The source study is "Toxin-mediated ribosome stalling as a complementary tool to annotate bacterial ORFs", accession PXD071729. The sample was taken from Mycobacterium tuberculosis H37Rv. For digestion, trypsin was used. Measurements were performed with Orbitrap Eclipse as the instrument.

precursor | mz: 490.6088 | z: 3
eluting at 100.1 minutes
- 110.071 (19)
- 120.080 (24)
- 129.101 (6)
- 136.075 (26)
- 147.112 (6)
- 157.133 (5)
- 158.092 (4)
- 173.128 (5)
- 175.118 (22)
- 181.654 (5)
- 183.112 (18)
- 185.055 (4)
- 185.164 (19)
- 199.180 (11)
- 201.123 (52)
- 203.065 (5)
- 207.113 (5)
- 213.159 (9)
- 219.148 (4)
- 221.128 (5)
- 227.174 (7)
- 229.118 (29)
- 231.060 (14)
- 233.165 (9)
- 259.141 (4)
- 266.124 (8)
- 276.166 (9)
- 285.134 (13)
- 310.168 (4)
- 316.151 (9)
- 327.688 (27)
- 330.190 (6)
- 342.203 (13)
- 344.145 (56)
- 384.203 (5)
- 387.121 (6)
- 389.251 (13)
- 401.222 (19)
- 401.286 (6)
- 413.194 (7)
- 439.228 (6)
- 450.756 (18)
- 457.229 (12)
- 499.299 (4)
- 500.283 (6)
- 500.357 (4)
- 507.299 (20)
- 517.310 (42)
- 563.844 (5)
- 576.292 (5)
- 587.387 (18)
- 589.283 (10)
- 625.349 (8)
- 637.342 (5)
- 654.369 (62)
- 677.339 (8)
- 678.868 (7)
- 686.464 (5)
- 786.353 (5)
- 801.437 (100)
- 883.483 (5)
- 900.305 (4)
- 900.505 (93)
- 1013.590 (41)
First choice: IDDIIVFHQLTR
Estimated confidence: very strong, 99%
Next best: n/a
Modifications: none
Molecular formula: C67H108N18O19
Monoisotopic mass: 1468.8038 Da
Intensity explained: 81%
Backbone bonds with an ion: 11 of 11
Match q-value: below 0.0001
Source protein: ATP-dependent Clp protease ATP-binding subunit ClpC1 (clpC1, P9WPC9)
Location: 713-724
Observed mass: 1468.805 Da
Residues whose order the peaks leave open: none
Fragment annotation: 175.118 y1, 276.166 y2, 389.251 y3, 517.310 y4, 654.369 y5, 327.688 y5^2+, 801.437 y6, 401.222 y6^2+, 900.505 y7, 450.756 y7^2+, 1013.590 y8, 507.299 y8^2+, 563.844 y9^2+, 678.868 y11^2+, 229.118 b2, 344.145 b3, 457.229 b4, 158.092 y1-NH3, 259.141 y2-NH3, 499.299 y4-H2O, 500.283 y4-NH3, 637.342 y5-NH3, 883.483 y7-NH3, 201.123 a2, 316.151 a3, 185.164 int(IV-CO), 199.180 int(II-CO), 203.065 int(DD-CO), 213.159 int(IV), 227.174 int(II), 231.060 int(DD), 266.124 int(HQ), 285.134 int(FH), 342.203 int(DII), 384.203 int(VFH), 413.194 int(FHQ), 110.071 H immonium, 120.080 F immonium